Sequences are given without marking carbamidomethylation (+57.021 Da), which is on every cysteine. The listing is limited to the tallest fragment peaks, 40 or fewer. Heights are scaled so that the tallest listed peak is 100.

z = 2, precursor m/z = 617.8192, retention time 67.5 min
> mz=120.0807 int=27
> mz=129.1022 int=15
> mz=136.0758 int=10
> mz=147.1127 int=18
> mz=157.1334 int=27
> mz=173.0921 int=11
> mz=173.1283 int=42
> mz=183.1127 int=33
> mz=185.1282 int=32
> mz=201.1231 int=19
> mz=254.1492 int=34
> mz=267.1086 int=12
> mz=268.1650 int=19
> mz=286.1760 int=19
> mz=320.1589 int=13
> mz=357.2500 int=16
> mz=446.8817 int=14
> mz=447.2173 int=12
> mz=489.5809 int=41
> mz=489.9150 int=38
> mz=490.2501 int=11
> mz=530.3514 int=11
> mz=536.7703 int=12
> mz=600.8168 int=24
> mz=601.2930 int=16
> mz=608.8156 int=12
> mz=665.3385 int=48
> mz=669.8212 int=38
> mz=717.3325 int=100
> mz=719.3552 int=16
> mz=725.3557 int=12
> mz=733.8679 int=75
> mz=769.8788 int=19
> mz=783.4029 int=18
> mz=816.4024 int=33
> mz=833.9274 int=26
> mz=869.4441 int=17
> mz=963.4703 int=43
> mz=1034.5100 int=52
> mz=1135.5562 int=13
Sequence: QFLEEVVQDK (low)
Labelled peaks: 147.1127 y1 | 129.1022 y1-H2O | 608.8156 p-H2O++ | 120.0807 imm(F)

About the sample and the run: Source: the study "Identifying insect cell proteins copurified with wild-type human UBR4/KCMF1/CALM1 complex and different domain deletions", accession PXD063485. Origin (species): Trichoplusia ni. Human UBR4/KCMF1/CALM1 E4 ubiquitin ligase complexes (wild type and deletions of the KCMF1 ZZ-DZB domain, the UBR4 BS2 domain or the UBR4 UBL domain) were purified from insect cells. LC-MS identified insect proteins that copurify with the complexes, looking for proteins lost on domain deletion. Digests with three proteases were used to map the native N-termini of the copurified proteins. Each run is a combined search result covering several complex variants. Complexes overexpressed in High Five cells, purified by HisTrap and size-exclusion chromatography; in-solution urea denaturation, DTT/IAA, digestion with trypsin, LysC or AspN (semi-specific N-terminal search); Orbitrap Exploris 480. Conditions of this sample: strain: High Five cells; material: purified recombinant human UBR4/KCMF1/CALM1 complex with copurified insect proteins; extract: HisTrap affinity and size-exclusion purification. enzyme=trypsin. Recorded with HCD fragmentation (instrument: Orbitrap Exploris 480).